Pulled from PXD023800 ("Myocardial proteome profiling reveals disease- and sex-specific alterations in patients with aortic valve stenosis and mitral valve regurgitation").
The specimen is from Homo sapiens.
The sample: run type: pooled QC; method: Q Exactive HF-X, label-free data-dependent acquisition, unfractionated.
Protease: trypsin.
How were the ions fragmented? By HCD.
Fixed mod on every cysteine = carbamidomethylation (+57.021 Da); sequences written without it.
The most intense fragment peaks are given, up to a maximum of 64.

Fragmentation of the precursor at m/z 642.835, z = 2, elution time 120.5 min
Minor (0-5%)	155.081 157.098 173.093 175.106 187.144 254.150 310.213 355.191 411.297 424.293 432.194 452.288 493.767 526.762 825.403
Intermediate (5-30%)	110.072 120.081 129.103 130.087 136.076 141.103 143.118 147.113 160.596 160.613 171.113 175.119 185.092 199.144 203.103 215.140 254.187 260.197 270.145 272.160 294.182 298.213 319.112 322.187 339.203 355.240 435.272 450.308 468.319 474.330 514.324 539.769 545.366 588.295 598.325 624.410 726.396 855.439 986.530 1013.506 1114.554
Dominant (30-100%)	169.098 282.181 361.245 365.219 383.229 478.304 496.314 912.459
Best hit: GLTTGEQYIFR (confidence 99%)
Bond coverage: 8 of 10 | From protein: Myomesin-2 (MYOM2, P54296) | Location: 673-683 | Residues the ladder does not order: G1-L2, Q7-Y8
Peak identities: 120.081 is F immonium | 136.076 is Y immonium | 143.118 is a2 | 171.113 is b2 | 175.119 is y1 | 254.150 is b3-H2O | 272.160 is b3 | 322.187 is y2 | 435.272 is y3 | 726.396 is y5 | 855.439 is y6 | 912.459 is y7 | 1013.506 is y8 | 1114.554 is y9